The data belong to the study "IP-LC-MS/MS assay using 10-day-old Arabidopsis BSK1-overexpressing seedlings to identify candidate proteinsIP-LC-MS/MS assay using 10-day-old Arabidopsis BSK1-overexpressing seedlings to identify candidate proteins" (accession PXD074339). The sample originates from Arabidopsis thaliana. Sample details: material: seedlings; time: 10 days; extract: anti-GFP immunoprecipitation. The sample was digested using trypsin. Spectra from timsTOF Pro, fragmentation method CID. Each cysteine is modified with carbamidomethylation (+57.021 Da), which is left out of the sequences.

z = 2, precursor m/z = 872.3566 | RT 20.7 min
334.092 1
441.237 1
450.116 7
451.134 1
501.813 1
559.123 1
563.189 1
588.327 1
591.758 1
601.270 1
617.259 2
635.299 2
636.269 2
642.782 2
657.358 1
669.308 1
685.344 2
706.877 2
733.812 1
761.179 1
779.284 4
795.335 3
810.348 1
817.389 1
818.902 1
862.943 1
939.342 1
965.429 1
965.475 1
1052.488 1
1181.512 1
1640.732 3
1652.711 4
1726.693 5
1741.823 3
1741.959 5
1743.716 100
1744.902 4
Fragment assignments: {"y5": 635.299, "y6": 795.335, "y8": 965.429, "y9": 1052.488, "y10": 1181.512, "b3": 450.116, "b4": 563.189, "b6": 779.284, "prec": 1743.716}
Possible sequences: {"CCEIESAVCCKDGR": "very likely"}
PTMs: only the fixed ones
Calculated monoisotopic mass: 1742.6844 Da
Precursor mass error: +8.1 ppm
Stretches of unproven order: C1-E3, A7-V8, C10-R14